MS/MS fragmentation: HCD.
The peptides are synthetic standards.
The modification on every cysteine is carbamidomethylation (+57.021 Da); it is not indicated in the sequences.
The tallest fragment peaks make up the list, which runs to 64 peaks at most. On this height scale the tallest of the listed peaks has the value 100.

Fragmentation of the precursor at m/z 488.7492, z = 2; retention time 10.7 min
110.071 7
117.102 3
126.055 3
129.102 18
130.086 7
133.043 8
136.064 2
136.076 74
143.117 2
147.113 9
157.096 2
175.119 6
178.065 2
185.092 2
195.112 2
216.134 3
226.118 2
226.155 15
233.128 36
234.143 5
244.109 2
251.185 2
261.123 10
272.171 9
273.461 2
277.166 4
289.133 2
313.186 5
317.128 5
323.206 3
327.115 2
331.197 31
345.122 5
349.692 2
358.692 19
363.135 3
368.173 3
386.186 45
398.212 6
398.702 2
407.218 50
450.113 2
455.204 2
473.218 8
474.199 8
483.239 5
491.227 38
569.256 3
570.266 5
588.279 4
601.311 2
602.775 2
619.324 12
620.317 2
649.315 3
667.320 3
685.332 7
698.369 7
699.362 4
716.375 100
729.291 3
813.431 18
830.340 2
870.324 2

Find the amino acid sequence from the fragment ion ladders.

A precursor at m/z 488.7492 with charge 2+ means a neutral mass of 975.484 Da.

With water plus a proton (19.018) as the starting point, the y ladder from the C-terminus reads:
y1 147.113: +128.095 = K
y2 234.143: +87.030 = S
y3 331.197: +97.054 = P
y4 491.227: +160.030 = C(+57.02)
y5 619.324: +128.097 = K
y6 716.375: +97.051 = P
y7 813.431: +97.056 = P
Beyond the last y ion, up to the whole peptide (MH+): 163.06 = Y

The peptide that matches is YPPKCPSK, with a calculated mass of 975.485 Da.

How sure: 99%
Ions assigned: 129.102 y1-H2O; 130.086 y1-NH3; 133.043 imm C(cam); 136.076 imm Y; 147.113 y1; 157.096 int(PS-CO); 185.092 int(PS); 195.112 int(PP); 216.134 y2-H2O; 226.155 int(PK); 233.128 a2; 234.143 y2; 261.123 b2; 289.133 int(KC); 313.186 y3-H2O; 323.206 int(PPK); 331.197 y3; 345.122 int(CPS); 358.692 y6++; 386.186 int(PKC); 398.212 y7-H2O++; 398.702 y7-NH3++; 407.218 y7++; 473.218 y4-H2O; 474.199 y4-NH3; 483.239 int(PPKC); 491.227 y4; 570.266 int(PKCPS); 601.311 y5-H2O; 619.324 y5; 667.320 int(PPKCPS); 698.369 y6-H2O; 716.375 y6; 813.431 y7